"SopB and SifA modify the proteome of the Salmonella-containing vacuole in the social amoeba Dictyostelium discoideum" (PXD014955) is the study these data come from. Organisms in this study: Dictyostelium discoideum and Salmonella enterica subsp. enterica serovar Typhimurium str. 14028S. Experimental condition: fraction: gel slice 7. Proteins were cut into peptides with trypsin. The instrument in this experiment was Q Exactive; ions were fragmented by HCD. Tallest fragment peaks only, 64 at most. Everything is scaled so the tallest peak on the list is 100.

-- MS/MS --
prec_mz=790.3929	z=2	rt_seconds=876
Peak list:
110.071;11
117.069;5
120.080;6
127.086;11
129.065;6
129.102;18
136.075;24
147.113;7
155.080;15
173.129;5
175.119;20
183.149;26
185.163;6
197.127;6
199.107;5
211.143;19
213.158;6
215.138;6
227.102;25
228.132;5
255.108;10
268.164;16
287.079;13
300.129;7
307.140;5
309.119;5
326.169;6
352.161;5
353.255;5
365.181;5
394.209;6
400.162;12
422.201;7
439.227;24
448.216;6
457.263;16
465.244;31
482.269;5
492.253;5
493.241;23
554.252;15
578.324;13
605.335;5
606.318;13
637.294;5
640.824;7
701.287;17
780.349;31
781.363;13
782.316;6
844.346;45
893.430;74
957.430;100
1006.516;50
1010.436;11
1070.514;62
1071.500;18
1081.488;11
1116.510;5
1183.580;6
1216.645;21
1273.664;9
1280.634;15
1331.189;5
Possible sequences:
- AGNGPIILE(+14.02)M(+15.99)DTYR (confidence 90%)
Formula: C68H110N18O23S
Calculated mass: 1578.7712 Da
Mass error: +0.0 ppm
Share of listed intensity explained: 68%
Labelled peaks:
127.086: internal GP-28
129.065: b2
136.075: immonium Y
155.080: internal GP
175.119: y1
183.149: internal PI-28
211.143: internal PI
268.164: internal GPI
300.129: b4
422.201: y3-17
439.227: y3
492.253: b6-18
493.241: b6-17
554.252: y4
605.335: b7-18
606.318: b7-17
637.294: y5-64
640.824: y10^2
701.287: y5
780.349: y6-64
844.346: y6
893.430: y7-64
957.430: y7
1006.516: y8-64
1070.514: y8
1183.580: y9
1216.645: y10-64
1273.664: y11-64
1280.634: y10